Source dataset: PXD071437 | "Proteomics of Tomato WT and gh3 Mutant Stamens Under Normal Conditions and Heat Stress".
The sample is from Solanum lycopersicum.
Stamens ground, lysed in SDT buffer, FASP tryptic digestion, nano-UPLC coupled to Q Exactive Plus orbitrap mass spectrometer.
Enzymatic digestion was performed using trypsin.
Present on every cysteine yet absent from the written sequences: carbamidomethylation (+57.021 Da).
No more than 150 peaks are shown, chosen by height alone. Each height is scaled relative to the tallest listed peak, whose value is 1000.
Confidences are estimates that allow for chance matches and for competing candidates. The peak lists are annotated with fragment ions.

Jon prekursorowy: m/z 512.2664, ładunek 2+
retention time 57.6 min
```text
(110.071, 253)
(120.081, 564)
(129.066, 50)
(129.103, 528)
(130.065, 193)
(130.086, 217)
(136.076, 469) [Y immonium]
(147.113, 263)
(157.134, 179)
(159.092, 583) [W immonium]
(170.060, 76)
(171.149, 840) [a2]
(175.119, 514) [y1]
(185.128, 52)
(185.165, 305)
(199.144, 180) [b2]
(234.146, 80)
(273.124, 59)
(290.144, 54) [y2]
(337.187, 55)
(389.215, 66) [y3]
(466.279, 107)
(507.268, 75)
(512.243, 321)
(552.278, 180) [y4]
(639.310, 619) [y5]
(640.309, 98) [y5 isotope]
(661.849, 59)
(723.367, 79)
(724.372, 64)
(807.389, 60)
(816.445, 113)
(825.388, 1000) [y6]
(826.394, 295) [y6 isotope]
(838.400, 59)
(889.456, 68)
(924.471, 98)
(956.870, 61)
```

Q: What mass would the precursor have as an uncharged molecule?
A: 1022.518 Da, from (m/z − 1.00728) × 2.

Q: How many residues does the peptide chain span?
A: Residues: 8.

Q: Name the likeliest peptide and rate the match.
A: VVWSYVDR - almost certain, 99%

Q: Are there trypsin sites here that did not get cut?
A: No site was missed.

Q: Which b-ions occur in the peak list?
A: b2.